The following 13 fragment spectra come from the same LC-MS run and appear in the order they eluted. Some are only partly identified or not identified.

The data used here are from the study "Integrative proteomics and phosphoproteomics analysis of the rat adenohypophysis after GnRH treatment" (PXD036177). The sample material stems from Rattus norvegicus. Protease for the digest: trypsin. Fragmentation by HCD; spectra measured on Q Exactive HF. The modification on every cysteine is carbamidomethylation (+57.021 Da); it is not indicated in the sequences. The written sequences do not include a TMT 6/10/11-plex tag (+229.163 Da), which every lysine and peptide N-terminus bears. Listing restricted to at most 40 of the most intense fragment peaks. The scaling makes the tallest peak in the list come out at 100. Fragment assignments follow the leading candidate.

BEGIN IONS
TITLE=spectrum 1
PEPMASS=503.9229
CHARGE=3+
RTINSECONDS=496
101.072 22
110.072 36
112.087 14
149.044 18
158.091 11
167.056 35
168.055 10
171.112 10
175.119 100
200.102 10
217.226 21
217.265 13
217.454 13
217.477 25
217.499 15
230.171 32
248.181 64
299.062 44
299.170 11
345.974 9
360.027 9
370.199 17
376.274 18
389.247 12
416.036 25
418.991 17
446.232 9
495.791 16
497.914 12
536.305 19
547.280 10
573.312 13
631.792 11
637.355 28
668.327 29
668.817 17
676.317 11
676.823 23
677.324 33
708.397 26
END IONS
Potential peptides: none found

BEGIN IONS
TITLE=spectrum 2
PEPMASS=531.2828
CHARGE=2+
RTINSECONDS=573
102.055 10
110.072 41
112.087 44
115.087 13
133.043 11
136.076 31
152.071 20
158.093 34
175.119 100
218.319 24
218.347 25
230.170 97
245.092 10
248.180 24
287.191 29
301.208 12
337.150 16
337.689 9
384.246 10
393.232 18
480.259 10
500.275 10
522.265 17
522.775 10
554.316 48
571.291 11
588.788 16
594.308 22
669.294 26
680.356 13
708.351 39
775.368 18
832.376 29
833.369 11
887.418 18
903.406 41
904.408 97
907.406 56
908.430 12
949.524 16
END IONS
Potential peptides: none found

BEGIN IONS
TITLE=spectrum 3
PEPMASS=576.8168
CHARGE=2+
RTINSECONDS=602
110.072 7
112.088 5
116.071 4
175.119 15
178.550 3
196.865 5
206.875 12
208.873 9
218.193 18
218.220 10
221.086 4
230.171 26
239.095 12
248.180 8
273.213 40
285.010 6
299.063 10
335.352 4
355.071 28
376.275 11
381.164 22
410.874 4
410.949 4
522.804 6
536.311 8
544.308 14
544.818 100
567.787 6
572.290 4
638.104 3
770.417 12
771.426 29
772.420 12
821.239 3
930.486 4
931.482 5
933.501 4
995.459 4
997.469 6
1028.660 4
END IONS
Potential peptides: none found

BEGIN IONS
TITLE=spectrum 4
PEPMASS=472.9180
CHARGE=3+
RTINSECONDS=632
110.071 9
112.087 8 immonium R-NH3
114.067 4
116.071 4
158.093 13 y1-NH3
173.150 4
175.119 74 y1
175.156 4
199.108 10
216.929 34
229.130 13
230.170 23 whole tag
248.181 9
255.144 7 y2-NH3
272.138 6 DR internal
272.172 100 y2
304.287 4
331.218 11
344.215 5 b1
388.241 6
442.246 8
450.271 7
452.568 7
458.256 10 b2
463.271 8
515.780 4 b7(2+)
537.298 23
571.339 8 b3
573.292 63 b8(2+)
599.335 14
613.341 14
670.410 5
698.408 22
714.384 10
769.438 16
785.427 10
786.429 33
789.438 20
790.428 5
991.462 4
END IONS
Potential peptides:
1) NNLTSDRDPR (80%)

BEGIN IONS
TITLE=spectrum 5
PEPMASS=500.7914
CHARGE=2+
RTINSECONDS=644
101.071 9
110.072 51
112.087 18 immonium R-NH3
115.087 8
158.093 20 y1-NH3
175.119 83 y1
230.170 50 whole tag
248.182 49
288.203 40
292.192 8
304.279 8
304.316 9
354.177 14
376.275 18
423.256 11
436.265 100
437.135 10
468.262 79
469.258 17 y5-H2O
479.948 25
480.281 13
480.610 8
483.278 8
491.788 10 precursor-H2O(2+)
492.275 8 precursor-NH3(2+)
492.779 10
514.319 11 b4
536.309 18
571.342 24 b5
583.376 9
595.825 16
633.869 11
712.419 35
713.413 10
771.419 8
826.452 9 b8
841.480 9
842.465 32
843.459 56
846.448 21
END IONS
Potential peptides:
1) GGVAGPGTR (55%)

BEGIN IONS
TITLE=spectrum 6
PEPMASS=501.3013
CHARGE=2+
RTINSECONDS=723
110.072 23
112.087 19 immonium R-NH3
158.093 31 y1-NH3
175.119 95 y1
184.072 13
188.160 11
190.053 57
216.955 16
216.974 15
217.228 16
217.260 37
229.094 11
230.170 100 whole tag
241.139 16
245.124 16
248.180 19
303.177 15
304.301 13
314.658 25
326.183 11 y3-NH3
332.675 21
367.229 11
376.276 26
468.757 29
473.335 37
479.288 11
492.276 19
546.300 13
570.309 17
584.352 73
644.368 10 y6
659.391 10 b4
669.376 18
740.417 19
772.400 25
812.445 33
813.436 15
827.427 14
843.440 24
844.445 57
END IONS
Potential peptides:
1) QVTTPAR (60%)
2) AGTLSPAR (5%)

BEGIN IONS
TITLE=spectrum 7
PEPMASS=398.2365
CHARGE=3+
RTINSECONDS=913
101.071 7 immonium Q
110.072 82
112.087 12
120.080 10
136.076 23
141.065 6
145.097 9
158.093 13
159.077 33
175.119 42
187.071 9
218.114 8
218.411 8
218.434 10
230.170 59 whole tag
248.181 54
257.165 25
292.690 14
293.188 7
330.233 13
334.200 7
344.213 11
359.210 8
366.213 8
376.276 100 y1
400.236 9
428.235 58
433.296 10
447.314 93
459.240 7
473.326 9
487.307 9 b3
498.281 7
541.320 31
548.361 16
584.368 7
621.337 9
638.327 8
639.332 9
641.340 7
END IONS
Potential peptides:
1) LSGSDQK (20%)
2) PVSAFSLSR (5%)

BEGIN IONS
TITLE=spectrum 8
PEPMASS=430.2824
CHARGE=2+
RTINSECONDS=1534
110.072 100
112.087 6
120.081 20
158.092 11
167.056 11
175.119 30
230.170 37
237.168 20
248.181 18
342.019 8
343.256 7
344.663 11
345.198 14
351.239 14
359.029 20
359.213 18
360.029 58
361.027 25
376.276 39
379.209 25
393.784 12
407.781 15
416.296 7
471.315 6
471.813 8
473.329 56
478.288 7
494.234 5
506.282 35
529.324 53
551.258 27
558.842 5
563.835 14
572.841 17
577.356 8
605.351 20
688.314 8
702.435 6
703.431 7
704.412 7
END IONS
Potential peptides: no confident match

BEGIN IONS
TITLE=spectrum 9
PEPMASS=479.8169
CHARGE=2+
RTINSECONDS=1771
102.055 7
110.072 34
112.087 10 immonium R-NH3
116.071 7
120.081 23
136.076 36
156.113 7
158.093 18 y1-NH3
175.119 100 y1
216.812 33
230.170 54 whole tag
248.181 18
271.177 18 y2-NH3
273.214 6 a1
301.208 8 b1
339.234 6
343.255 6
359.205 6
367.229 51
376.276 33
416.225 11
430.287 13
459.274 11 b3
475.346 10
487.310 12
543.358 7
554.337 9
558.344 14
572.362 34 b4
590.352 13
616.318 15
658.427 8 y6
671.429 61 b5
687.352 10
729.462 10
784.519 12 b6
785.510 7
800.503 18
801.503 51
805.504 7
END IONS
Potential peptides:
1) AASIVLR (50%)
2) ATVGLIR (5%)

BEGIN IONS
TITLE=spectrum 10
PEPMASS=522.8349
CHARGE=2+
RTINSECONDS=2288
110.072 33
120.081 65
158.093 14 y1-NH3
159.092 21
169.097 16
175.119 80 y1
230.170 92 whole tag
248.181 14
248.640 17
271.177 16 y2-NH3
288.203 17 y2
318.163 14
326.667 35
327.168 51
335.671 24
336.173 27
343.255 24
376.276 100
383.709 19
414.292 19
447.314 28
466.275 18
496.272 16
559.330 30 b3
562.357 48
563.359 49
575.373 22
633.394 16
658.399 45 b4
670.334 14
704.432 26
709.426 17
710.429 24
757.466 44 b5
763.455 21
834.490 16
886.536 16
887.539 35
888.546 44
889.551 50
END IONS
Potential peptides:
1) SLEVVLR (70%)

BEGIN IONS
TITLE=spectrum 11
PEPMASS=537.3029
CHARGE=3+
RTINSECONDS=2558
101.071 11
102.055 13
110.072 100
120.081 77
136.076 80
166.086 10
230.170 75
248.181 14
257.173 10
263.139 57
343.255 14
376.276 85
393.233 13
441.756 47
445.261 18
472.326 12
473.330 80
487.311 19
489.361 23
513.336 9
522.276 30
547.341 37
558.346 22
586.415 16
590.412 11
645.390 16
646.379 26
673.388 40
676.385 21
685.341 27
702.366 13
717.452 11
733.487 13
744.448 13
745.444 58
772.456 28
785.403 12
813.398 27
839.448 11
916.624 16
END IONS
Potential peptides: unassigned

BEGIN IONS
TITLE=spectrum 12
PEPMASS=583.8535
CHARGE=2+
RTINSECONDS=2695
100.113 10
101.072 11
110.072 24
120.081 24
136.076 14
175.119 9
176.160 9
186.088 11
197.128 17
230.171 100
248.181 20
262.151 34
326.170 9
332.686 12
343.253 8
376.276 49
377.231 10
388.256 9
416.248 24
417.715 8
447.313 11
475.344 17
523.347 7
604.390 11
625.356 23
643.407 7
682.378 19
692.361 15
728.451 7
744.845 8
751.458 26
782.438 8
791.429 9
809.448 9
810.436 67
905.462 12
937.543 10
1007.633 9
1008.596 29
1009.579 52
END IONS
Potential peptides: not identified

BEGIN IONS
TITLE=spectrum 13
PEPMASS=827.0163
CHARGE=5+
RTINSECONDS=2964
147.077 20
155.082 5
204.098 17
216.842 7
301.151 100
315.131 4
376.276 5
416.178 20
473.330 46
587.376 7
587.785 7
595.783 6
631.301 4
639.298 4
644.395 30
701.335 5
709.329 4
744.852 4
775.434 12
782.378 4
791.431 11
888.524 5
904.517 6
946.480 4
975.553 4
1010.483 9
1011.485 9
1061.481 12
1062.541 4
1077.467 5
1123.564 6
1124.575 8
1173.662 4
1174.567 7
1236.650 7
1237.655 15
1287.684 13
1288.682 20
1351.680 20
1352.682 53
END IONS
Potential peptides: no confident match
Some peaks fit a peptide that may have been co-isolated: YFDSFGDLSSASAIM(+15.99)GNPK (3+, m/z 827.75): 376.276 -> y1 | 473.330 -> y2 | 587.376 -> y3 | 644.395 -> y4 | 791.431 -> y5 | 904.517 -> y6 | 975.553 -> y7 | 1061.481 -> b7 | 1174.567 -> b8